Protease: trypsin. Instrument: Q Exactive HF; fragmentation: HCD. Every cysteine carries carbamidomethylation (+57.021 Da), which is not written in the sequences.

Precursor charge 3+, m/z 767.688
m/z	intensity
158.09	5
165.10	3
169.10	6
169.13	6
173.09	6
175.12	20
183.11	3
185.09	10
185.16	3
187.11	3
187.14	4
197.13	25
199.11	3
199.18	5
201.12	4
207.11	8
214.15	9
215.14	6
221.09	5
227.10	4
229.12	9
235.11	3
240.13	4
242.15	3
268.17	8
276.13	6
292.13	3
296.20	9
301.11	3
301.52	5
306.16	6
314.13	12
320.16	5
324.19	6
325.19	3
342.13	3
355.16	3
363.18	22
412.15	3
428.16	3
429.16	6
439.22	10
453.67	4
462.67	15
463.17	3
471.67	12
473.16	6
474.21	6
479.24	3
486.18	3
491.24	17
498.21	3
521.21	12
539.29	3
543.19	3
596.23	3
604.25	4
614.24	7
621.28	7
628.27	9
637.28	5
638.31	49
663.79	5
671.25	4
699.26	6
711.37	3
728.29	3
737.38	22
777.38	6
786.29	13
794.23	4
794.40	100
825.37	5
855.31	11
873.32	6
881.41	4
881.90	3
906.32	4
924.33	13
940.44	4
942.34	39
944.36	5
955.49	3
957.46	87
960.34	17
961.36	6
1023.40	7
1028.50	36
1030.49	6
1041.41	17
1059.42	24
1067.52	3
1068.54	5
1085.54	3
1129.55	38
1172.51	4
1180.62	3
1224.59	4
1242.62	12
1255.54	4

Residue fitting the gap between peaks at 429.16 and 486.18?
That is a gap of 57.02, so it matches glycine (G) (residue mass 57.02).

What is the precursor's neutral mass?
2300.042 Da, calculated as (m/z − 1.00728) × 3.

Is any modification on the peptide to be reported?
Yes, as follows: deamidation on N4.

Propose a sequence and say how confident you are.
SPEN(+0.98)GGAGDSSVLTAYGVFQGMR - 98%

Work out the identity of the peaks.
y(1)-NH3 158.09
int SV-H2O 169.10
int TA 173.09
y(1) 175.12
b(2) 185.09
int SV 187.11
int LT-CO 187.14
int LT-H2O 197.13
int PE-CO 199.11
int AY-CO 207.11
int LT 215.14
int YG 221.09
int PE 227.10
int AY 235.11
int FQ 276.13
int AYG 292.13
int N(+0.98)GGA 301.11
y(2) 306.16
b(3) 314.13
int YGV 320.16
int PEN(+0.98) 342.13
y(3) 363.18
b(4) 429.16
y(4)-NH3 474.21
y(8)^2 479.24
b(5) 486.18
y(4) 491.24
b(7)-H2O 596.23
b(7) 614.24
y(5)-NH3 621.28
y(5) 638.31
y(6) 737.38
y(7)-NH3 777.38
b(9) 786.29
y(7) 794.40
b(10)-H2O 855.31
b(10) 873.32
y(8)-NH3 940.44
b(11)-H2O 942.34
y(8) 957.46
y(9) 1028.50
b(12)-H2O 1041.41
b(12) 1059.42
y(10) 1129.55
b(13) 1172.51
y(11) 1242.62
b(14)-H2O 1255.54

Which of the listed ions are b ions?
b2, b3, b4, b5, b7, b9, b10, b12 and b13.

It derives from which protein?
Valine dehydrogenase (OGH68_17450, A0ABY6IAU2), residues 148 to 170.

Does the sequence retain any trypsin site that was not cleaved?
There are none.

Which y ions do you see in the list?
y1, y2, y3, y4, y5, y6, y7, y8, y9, y10 and y11.